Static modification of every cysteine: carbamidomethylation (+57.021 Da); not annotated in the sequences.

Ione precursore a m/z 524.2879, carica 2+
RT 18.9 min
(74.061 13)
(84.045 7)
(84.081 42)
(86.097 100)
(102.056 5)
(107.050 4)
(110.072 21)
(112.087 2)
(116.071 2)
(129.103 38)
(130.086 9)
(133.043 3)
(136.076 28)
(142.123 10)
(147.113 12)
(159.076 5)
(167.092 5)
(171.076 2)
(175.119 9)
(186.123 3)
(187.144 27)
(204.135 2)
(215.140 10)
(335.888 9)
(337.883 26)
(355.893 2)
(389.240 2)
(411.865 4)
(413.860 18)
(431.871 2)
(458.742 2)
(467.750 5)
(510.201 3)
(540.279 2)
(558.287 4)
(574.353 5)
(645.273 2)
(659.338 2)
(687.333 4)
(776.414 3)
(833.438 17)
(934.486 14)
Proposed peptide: ITGSDGKLEK - near certain
Modifications: none; Share of listed intensity explained: 66%; Bond coverage: 6 of 9; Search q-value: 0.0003
Fragment annotation:
* 147.11 = y1
* 389.24 = y3
* 574.35 = y5
* 776.41 = y7
* 833.44 = y8
* 934.49 = y9
* 467.75 = y9++
* 215.14 = b2
* 659.34 = b7
* 129.10 = y1-H2O
* 130.09 = y1-NH3
* 458.74 = y9-H2O++
* 187.14 = a2
* 159.08 = int(TG)
* 186.12 = int(GK)
* 74.06 = Imm-T
* 84.05 = Imm-E-H2O
* 84.08 = Imm-K-NH3
* 86.10 = Imm-L/I
* 102.06 = Imm-E

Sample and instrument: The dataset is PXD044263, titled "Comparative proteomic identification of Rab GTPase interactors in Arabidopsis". Source organism: Arabidopsis thaliana. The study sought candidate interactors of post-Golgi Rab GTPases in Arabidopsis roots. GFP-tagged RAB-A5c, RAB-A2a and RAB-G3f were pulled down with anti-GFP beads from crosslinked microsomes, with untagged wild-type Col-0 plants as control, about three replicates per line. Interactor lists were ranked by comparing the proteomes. The sample was digested using trypsin. The instrument in this experiment was Q Exactive.